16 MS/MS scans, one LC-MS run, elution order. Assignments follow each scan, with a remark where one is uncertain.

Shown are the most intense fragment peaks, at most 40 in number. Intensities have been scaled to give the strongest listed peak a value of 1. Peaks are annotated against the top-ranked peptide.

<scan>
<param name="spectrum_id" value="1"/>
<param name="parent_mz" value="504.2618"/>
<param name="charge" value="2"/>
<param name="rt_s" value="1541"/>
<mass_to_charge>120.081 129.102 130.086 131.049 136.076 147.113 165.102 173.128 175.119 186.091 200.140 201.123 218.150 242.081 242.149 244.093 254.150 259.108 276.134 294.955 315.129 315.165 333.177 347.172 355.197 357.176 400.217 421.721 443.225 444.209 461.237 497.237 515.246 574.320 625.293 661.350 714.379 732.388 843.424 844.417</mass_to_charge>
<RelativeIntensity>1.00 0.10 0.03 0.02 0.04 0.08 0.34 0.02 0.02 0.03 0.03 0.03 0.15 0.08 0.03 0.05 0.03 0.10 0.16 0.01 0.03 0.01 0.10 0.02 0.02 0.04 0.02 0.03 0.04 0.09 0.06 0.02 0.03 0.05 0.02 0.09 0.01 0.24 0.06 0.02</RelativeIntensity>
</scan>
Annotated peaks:
147.113,y1 +K
218.150,y2 +A
333.177,y3 +N(+0.98)
461.237,y4 +Q
574.320,y5 +L
661.350,y6 +S
732.388,y7 +A
276.134,b2 +FQ
347.172,b3 +A
129.102,y1-H2O
130.086,y1-NH3
200.140,y2-H2O
201.123,y2-NH3
315.165,y3-H2O
443.225,y4-H2O
444.209,y4-NH3
714.379,y7-H2O
843.424,y8-NH3
421.721,y8-H2O²⁺
259.108,b2-NH3
242.149,int. LQ
244.093,int. QN(+0.98)
315.129,int. QN(+0.98)A
357.176,int. LQN(+0.98)
400.217,int. QASL
120.081,imm(F)
Top candidate: FQASLQN(+0.98)AK
P(correct): 99%
Modifications: deamidation on N7; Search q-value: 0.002

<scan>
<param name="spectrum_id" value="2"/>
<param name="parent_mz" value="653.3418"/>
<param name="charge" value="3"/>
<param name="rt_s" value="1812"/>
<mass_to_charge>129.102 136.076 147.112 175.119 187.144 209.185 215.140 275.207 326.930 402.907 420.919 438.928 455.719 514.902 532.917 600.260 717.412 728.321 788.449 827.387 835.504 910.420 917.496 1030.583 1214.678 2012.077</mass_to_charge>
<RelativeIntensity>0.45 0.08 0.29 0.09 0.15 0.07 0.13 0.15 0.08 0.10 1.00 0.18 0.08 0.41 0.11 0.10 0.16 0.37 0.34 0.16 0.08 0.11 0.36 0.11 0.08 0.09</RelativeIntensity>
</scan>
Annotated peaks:
147.112,y1 +K
275.207,y2 +K
717.412,y6
788.449,y7 +A
917.496,y8 +E
1030.583,y9 +I
600.260,b5
728.321,b6 +Q
827.387,b7 +V
129.102,y1-H2O
910.420,b8-H2O
455.719,b8-H2O²⁺
187.144,int. TI-CO
215.140,int. TI
Top candidate: (+26.02)-DKTNDQVTIEAAEEIKK
P(correct): 85%
Modifications: an acetaldehyde adduct on the N-terminus; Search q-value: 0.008

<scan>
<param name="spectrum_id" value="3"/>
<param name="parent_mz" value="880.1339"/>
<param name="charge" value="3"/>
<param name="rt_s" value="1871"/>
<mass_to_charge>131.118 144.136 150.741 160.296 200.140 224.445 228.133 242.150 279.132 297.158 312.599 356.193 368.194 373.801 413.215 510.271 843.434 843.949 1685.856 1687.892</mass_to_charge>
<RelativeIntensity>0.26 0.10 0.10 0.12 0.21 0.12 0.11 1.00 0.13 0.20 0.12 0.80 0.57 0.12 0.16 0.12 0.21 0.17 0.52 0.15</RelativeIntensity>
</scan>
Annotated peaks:
510.271,y9²⁺
1685.856,y17
843.434,y17²⁺
242.150,b2 +LQ
356.193,b3 +N
200.140,int. AK
228.133,int. NI
368.194,int. PAGAA
413.215,int. QNIG
Top candidate: LQNIGGGVAAAPAGAAAVETAEAKKEDK via the M+1 peak
P(correct): 60%

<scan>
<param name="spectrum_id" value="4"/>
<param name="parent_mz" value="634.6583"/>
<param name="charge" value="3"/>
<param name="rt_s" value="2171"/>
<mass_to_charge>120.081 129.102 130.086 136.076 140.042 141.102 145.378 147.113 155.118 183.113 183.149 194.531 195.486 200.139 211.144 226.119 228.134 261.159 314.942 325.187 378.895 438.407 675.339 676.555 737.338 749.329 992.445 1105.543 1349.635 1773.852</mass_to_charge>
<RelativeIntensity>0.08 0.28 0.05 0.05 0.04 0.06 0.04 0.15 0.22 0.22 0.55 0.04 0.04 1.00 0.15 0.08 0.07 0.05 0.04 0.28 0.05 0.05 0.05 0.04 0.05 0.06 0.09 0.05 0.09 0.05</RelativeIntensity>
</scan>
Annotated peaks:
147.113,y1 +K
261.159,y2 +N
749.329,y6
992.445,y8 +DK
1105.543,y9 +I
1349.635,y11 +PF
675.339,y11²⁺
228.134,b2 +NI
325.187,b3 +P
129.102,y1-H2O
130.086,y1-NH3
200.139,a2
183.149,int. IP-CO
211.144,int. IP
120.081,imm(F)
Top candidate: NIPINPFIDKNENMNK via the M+1 peak
P(correct): 99%
Modifications: none; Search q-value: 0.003

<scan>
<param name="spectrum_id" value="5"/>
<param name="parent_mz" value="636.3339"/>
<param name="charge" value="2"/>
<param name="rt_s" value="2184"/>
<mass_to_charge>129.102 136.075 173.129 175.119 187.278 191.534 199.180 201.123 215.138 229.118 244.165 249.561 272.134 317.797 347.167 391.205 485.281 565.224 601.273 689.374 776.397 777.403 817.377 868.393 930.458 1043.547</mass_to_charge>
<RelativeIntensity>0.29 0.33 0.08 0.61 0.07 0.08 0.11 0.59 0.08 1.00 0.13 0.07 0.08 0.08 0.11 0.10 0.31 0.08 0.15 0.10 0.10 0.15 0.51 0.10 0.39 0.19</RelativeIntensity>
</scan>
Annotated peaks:
175.119,y1 +R
347.167,y3 +GN(+0.98)
817.377,y7
930.458,y8 +L
1043.547,y9 +I
229.118,b2 +VE
272.134,y2-H2O
201.123,a2
Top candidate: VEILNNELGN(+0.98)R
P(correct): 95%
Modifications: deamidation on N10; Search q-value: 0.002

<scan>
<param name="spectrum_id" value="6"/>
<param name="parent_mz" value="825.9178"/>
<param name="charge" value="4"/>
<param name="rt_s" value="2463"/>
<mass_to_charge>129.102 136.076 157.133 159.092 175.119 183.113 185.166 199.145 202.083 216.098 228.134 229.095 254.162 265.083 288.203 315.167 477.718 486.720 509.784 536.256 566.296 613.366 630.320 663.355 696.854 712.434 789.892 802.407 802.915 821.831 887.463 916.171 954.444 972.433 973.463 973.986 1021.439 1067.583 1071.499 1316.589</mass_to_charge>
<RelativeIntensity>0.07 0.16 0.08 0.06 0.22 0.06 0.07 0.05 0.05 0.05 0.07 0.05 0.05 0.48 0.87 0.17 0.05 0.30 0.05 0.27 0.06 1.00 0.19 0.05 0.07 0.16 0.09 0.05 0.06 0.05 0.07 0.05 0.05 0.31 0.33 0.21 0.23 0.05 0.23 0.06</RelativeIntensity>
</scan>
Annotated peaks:
175.119,y1 +R
288.203,y2 +L
613.366,y5 +PID
712.434,y6 +V
663.355,y11²⁺
802.407,y13²⁺ +YD
887.463,y15²⁺ +GI
630.320,y16³⁺ +N(+0.98)
229.095,b2 +NN
972.433,b9
486.720,b9²⁺
1071.499,b10 +V
536.256,b10²⁺
954.444,b9-H2O
477.718,b9-H2O²⁺
199.145,int. VV
228.134,int. QV
136.076,imm(Y)
802.915,y13²⁺ isotope
Top candidate: NNDKVTDGQVVAIGN(+0.98)GIYDENNQKVPIDLR via the M+1 peak
P(correct): 90%
Modifications: deamidation on N15

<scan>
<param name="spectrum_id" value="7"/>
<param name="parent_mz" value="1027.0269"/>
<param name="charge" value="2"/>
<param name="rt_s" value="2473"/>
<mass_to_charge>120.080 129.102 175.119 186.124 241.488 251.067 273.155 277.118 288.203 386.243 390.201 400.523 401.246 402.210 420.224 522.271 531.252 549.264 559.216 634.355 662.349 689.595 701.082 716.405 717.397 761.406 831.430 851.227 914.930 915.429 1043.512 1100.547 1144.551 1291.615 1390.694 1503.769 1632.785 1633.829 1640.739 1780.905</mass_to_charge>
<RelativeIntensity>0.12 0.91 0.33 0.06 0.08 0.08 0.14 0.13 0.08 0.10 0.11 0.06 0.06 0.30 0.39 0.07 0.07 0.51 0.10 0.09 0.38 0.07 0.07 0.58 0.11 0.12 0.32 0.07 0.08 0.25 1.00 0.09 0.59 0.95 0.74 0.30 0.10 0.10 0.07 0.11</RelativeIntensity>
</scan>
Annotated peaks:
175.119,y1 +R
288.203,y2 +L
716.405,y6
831.430,y7 +D
1043.512,y9 +PD
1144.551,y10 +T
1291.615,y11 +F
1390.694,y12 +V
1503.769,y13 +I
273.155,b3 +SGK
420.224,b4 +F
549.264,b5 +E
662.349,b6 +I
402.210,b4-H2O
531.252,b5-H2O
634.355,a6
186.124,int. GK
277.118,int. FE
390.201,int. FEI
120.080,imm(F)
Top candidate: SGKFEIVFTPDDNSQVLR via the M+1 peak
P(correct): 99%
Modifications: none; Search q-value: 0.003

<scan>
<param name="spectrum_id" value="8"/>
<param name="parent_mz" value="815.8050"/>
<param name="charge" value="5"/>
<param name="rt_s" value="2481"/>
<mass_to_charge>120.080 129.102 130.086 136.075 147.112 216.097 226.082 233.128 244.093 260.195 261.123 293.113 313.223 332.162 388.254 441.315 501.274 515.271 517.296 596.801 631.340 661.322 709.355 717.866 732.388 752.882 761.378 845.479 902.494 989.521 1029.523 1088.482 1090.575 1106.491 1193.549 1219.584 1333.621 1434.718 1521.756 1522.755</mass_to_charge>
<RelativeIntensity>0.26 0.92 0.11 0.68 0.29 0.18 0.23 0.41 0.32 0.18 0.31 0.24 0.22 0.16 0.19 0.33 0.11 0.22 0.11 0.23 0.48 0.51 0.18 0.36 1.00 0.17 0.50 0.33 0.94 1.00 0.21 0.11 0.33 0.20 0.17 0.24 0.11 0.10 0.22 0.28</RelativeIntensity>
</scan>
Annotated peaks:
147.112,y1 +K
260.195,y2 +L
388.254,y3 +Q
517.296,y4 +E
631.340,y5 +N
732.388,y6 +T
845.479,y7 +L
902.494,y8 +G
989.521,y9 +S
1090.575,y10 +T
313.223,b3 +KLA
441.315,b4 +K
1029.523,b9
515.271,b9²⁺
596.801,b10²⁺ +Y
661.322,b11²⁺ +E
1434.718,b12 +L
717.866,b12²⁺
1521.756,b13 +S
761.378,b13²⁺
129.102,y1-H2O
130.086,y1-NH3
1219.584,y22-NH3²⁺
709.355,b12-NH3²⁺
216.097,int. TN
226.082,int. NE-H2O
233.128,int. PY-CO
244.093,int. NE
261.123,int. PY
293.113,int. YE
332.162,int. PYA
120.080,imm(F)
136.075,imm(Y)
1522.755,b13 isotope
Top candidate: KLAKPDDNFYELSPYASDEKDLSLNETSGLTNEQLK via the M+2 peak
P(correct): 90%
Modifications: none; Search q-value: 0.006

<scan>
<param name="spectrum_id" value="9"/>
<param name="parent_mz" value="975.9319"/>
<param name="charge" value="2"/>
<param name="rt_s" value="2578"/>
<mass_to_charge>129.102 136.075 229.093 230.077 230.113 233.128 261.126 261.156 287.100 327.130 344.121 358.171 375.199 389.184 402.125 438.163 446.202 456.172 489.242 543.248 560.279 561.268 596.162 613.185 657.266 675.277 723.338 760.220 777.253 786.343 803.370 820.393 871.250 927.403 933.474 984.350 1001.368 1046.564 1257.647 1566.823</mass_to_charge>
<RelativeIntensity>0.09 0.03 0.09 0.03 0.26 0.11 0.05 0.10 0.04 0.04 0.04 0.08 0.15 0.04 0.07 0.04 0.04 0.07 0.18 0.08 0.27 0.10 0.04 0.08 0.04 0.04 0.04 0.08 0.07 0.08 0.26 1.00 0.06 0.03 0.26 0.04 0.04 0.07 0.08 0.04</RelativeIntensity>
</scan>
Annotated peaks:
261.156,y2 +NK
375.199,y3 +N
489.242,y4 +N
560.279,y5 +A
723.338,y6 +Y
820.393,y7 +P
933.474,y8 +L
1046.564,y9 +L
287.100,b3 +N(+0.98)GN
402.125,b4 +D
777.253,b7 +NNM(+15.99)
129.102,y1-H2O
358.171,y3-NH3
543.248,y5-NH3
803.370,y7-NH3
613.185,b6-NH3
760.220,b7-NH3
1001.368,b9-NH3
229.093,int. NN
230.077,int. ND
344.121,int. NDN
389.184,int. M(+15.99)QL
446.202,int. PYAN
136.075,imm(Y)
Top candidate: N(+0.98)GNDNNM(+15.99)QLLPYANNNK
P(correct): 80%
Could also be: NGN(+0.98)DNNM(+15.99)QLLPYANNNK (prob. 15%)

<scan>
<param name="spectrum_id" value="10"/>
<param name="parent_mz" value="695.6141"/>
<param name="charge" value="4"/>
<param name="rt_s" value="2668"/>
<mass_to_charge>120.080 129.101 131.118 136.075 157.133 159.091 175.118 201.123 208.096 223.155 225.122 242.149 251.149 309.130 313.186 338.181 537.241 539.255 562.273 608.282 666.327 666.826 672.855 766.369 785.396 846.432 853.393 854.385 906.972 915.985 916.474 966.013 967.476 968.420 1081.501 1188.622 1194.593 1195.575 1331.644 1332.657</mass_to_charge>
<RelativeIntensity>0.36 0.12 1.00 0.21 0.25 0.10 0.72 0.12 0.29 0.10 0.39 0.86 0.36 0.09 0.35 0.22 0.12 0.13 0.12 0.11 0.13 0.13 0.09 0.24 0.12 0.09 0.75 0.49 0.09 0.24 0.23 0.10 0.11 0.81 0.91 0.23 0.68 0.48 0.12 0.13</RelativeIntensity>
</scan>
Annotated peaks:
175.118,y1 +R
338.181,y2 +Y
562.273,y4 +SH
766.369,y6 +GF
853.393,y7 +S
968.420,y8 +D
1081.501,y9 +L
1194.593,y10 +L
1331.644,y11 +H
666.327,y11²⁺
915.985,y16²⁺
846.432,y23³⁺
242.149,b2 +LQ
313.186,b3 +A
906.972,y16-H2O²⁺
225.122,b2-NH3
201.123,int. SL
223.155,int. LH-CO
251.149,int. LH
309.130,int. GNH
120.080,imm(F)
136.075,imm(Y)
666.826,y11²⁺ isotope
1332.657,y11 isotope
Top candidate: LQALDGNHVSLVSLHLLDSGFSHYR via the M+1 peak
P(correct): 98%
Modifications: none; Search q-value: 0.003

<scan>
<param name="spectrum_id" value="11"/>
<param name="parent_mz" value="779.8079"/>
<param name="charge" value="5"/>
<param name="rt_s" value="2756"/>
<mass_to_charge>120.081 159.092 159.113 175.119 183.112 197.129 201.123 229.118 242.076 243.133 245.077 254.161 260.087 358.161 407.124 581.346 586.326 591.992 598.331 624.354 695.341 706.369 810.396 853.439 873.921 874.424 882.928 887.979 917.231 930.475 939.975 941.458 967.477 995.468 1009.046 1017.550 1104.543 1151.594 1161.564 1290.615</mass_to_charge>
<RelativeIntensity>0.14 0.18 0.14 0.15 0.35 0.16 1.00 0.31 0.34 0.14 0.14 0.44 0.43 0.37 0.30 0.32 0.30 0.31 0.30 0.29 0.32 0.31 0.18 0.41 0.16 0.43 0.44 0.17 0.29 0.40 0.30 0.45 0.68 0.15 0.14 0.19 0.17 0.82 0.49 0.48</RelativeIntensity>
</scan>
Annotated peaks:
175.119,y1 +R
706.369,y6
853.439,y7 +F
967.477,y8 +N
1104.543,y9 +H
1161.564,y10 +G
1290.615,y11 +E
695.341,y12²⁺ +V
873.921,y15²⁺ +EDI
229.118,b2 +EV
358.161,b3 +E
1017.550,b18²⁺
887.979,b16-NH3²⁺
1009.046,b18-NH3²⁺
201.123,a2
243.133,int. EI
245.077,int. ED
120.081,imm(F)
874.424,y15²⁺ isotope
Top candidate: EVEIAKRNLSVVHSTQIEIEDIVEGHNFSETLTR via the M+2 peak
P(correct): 90%
Modifications: none; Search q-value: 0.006

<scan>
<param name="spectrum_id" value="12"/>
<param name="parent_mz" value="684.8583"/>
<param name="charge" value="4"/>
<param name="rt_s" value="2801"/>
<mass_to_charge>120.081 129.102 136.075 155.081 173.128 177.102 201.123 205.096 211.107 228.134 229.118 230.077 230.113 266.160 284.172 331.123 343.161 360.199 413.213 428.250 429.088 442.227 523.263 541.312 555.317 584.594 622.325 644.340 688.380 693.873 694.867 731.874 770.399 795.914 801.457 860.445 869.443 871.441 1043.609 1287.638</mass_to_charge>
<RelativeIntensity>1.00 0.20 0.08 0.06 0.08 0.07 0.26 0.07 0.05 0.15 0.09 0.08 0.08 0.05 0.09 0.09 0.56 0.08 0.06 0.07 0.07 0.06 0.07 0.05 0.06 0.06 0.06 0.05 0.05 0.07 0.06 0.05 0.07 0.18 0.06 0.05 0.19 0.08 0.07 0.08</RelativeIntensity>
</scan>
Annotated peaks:
284.172,y2 +HK
413.213,y3 +E
541.312,y4 +K
688.380,y5 +F
801.457,y6 +L
1043.609,y8 +NK
644.340,y10²⁺ +DE
693.873,y11²⁺ +V
795.914,y13²⁺ +GF
869.443,y14²⁺ +F
228.134,b2 +LN
343.161,b3 +D
555.317,b5 +IV
770.399,b8 +TGG
129.102,y1-H2O
266.160,y2-H2O
860.445,y14-H2O²⁺
211.107,b2-NH3
173.128,int. VT-CO
177.102,int. FG-CO
201.123,int. VT
205.096,int. FG
229.118,int. DI
230.077,int. ND
331.123,int. TGGD
442.227,int. NDIV
120.081,imm(F)
Top candidate: LNDIVTGGDIFGFVDENKLFKEHK via the M+1 peak
P(correct): 99%
Modifications: none; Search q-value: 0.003

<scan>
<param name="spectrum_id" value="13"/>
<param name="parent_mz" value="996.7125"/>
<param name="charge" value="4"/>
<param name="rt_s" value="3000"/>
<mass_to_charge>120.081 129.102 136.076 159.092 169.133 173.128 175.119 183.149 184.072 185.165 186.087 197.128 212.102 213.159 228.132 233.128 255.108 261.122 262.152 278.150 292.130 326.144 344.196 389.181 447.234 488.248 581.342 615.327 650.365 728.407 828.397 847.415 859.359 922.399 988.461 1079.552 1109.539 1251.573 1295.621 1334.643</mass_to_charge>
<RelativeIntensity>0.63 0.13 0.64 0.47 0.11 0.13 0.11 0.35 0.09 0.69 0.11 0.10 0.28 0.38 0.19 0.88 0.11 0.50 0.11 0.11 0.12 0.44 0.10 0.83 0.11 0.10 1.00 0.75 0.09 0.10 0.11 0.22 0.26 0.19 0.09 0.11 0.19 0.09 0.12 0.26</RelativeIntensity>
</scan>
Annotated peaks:
447.234,y3 +HYK
615.327,y5 +PA
728.407,y6 +I
1109.539,y9 +SFM(+15.99)
129.102,y1-H2O
183.149,a2
186.087,int. GAG
326.144,int. PNN
344.196,int. PVF
120.081,imm(F)
136.076,imm(Y)
Top candidate: PIPNNPGAGENAFDPVFVKDDDGYDLDSFM(+15.99)IPAHYK via the M+2 peak
P(correct): 40%
Could also be: PIPNNPGAGEN(+0.98)AFDPVFVKDDDGYDLDSFM(+15.99)IPAHYK via the M+1 peak (prob. 10%); PIPN(+0.98)NPGAGENAFDPVFVKDDDGYDLDSFM(+15.99)IPAHYK via the M+1 peak (prob. 5%)

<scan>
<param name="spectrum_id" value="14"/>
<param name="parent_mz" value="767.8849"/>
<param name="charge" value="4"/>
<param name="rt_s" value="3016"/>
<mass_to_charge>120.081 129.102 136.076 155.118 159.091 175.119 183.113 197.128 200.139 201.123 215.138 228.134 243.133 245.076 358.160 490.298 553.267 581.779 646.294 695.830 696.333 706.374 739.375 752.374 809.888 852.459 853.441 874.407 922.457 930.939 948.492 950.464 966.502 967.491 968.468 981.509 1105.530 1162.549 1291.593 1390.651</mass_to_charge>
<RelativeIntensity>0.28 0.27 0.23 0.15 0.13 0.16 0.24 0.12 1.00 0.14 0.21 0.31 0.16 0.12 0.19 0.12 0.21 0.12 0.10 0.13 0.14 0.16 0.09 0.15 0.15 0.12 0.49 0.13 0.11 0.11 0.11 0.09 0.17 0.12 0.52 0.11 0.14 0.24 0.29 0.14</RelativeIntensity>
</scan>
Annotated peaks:
175.119,y1 +R
490.298,y4 +TLT
706.374,y6 +SE
853.441,y7 +F
968.468,y8 +N(+0.98)
1105.530,y9 +H
553.267,y9²⁺
1162.549,y10 +G
581.779,y10²⁺
1291.593,y11 +E
646.294,y11²⁺
1390.651,y12 +V
695.830,y12²⁺
752.374,y13²⁺ +I
809.888,y14²⁺ +D
874.407,y15²⁺ +E
228.134,b2 +NL
966.502,b9
739.375,b20³⁺
950.464,y8-H2O
948.492,b9-H2O
200.139,a2
183.113,int. LS-H2O
197.128,int. TL-H2O
201.123,int. LS
215.138,int. TL
243.133,int. IE
245.076,int. ED
358.160,int. IED
120.081,imm(F)
696.333,y12²⁺ isotope
Top candidate: NLSVVHSTQIEIEDIVEGHN(+0.98)FSETLTR
P(correct): 98%
Modifications: deamidation on N20; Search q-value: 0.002

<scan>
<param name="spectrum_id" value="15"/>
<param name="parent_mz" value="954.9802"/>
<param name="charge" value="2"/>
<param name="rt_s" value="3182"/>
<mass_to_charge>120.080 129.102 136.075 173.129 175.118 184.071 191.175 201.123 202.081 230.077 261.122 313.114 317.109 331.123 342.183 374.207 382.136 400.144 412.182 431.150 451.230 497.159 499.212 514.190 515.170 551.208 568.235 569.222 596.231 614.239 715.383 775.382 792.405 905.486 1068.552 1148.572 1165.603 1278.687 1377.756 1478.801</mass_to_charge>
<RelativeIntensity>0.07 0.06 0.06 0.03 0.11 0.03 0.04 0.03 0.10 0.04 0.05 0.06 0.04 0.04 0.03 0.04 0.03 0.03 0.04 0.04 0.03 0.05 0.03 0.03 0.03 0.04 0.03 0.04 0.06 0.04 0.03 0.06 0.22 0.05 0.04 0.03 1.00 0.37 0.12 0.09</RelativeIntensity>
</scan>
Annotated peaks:
175.118,y1 +R
451.230,y3 +FE
792.405,y6 +PML
905.486,y7 +L
1068.552,y8 +Y
1165.603,y9 +P
1278.687,y10 +L
1377.756,y11 +V
1478.801,y12 +T
202.081,b2 +NS
317.109,b3 +N(+0.98)
431.150,b4 +N
775.382,y6-NH3
1148.572,y9-NH3
184.071,b2-H2O
514.190,b5-H2O
515.170,b5-NH3
614.239,b6-NH3
173.129,int. TV-CO
201.123,int. TV
230.077,int. N(+0.98)N
261.122,int. PY
313.114,int. N(+0.98)NT-H2O
331.123,int. N(+0.98)NT
342.183,int. LPM
374.207,int. LPY
715.383,int. PYLPML
120.080,imm(F)
136.075,imm(Y)
Top candidate: NSN(+0.98)NTVLPYLPMLFER
P(correct): 95%
Modifications: deamidation on N3; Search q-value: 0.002

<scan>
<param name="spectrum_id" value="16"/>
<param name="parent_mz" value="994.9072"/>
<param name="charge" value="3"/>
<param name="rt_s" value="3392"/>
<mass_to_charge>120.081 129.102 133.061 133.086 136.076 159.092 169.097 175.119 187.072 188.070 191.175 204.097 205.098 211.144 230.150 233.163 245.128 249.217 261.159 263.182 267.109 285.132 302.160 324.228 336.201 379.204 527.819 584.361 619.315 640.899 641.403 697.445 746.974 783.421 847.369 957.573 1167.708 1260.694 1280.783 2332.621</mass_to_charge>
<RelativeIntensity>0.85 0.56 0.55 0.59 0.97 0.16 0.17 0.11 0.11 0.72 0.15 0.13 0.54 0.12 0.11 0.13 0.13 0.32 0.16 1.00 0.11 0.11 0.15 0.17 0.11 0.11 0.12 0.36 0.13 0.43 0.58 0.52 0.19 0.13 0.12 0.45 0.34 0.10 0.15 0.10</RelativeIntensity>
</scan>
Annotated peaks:
205.098,y1 +W
847.369,y6
261.159,b2 +FL
957.573,b8
527.819,b9²⁺ +P
1167.708,b10 +I
584.361,b10²⁺
1280.783,b11 +I
640.899,b11²⁺
697.445,b12²⁺ +I
746.974,b13²⁺ +V
233.163,a2
211.144,int. IP
230.150,int. TK
324.228,int. LIP
120.081,imm(F)
136.076,imm(Y)
159.092,imm(W)
641.403,b11²⁺ isotope
Top candidate: FLIDNKLIPIIIVMLAIITKYMGYW via the M+1 peak
P(correct): 90%
Modifications: none; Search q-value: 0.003

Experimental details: Origin (species): Plasmodium falciparum 3D7. The proteins had been digested by trypsin. Instrument | Q Exactive HF.